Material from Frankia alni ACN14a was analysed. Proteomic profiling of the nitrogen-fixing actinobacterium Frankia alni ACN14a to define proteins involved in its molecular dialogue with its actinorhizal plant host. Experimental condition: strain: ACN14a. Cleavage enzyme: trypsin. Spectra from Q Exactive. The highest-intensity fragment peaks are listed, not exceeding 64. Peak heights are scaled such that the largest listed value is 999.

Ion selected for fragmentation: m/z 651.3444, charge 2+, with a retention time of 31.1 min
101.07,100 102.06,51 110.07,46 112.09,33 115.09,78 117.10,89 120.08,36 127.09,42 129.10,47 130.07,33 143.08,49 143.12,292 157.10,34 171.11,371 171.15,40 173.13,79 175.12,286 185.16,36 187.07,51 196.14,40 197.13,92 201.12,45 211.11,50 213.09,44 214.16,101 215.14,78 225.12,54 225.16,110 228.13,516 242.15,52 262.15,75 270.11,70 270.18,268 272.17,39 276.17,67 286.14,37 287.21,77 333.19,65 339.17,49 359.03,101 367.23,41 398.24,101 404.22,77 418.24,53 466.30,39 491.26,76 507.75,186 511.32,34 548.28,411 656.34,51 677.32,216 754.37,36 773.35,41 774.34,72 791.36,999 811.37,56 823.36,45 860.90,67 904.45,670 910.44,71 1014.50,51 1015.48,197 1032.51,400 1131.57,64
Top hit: GLVQINEGSAASR
Estimated confidence: almost certain
Molecular formula: C53H92N18O20
Precursor error: +0.6 ppm
Matched intensity: 77%
Bond coverage: 11 of 12
Organism: Frankia alni
Order taken from the database: G1-L2
Fragment assignments: Q immonium at 101.07, E immonium at 102.06, R-NH3 immonium at 112.09, internal AA-CO at 115.09, internal AA at 143.08, a2 at 143.12, b2 at 171.11, y1 at 175.12, internal EG at 187.07, internal QI-CO at 214.16, internal VQ at 228.13, internal QI at 242.15, y2 at 262.15, b3 at 270.18, y3 at 333.19, y7^2 at 339.17, b4 at 398.24, y4 at 404.22, y5 at 491.26, y10-H2O^2 at 507.75, b5 at 511.32, y6 at 548.28, y7 at 677.32, y8-H2O at 773.35, y8-NH3 at 774.34, y8 at 791.36, y9 at 904.45, y10-H2O at 1014.50, y10-NH3 at 1015.48, y10 at 1032.51, y11 at 1131.57